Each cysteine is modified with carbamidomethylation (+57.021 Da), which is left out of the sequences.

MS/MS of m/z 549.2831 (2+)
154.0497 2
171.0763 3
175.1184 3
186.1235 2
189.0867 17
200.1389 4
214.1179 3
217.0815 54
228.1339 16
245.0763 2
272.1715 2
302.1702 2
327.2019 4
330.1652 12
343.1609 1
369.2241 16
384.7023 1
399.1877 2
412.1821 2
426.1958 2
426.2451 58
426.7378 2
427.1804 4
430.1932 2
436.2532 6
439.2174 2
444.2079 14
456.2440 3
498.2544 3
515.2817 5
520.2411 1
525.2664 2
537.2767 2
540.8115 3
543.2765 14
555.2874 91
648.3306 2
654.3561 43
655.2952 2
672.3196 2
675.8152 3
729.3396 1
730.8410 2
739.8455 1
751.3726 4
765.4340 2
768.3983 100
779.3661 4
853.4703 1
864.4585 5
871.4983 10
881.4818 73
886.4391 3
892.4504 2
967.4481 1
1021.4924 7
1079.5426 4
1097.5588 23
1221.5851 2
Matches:
* SEINVEGPPR (secure)
Precursor error: +0.3 ppm
Matched intensity: 89%
Cleavages seen: 8 of 9
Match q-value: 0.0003
Residues the ladder does not order: S1-E2
Annotation: 175.1184 = y1, 186.1235 = int(NV-CO), 189.0867 = a2, 200.1389 = int(IN-CO), 214.1179 = int(NV), 217.0815 = b2, 228.1339 = int(IN), 272.1715 = y2, 302.1702 = a3, 327.2019 = int(INV), 330.1652 = b3, 343.1609 = int(NVE), 369.2241 = y3, 384.7023 = y7 2+, 426.1958 = b4-H2O, 426.2451 = y4, 427.1804 = b4-NH3, 444.2079 = b4, 456.2440 = int(EINV), 515.2817 = a5, 525.2664 = b5-H2O, 537.2767 = y5-H2O, 543.2765 = b5, 555.2874 = y5, 654.3561 = y6, 655.2952 = b6-NH3, 672.3196 = b6, 729.3396 = b7, 751.3726 = y7-NH3, 768.3983 = y7, 864.4585 = y8-NH3, 881.4818 = y8, 1097.5588 = p

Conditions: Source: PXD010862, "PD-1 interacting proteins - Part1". The sample is from Mus musculus. Experimental condition: material: CD4+ effector T cells; extract: Strep-Tactin affinity purification of PD-1 complexes. The sample was digested using trypsin. MS used: Orbitrap Fusion Lumos. These are deconvoluted peaks, so an ion of higher charge, the precursor included, can appear at its 1+ m/z.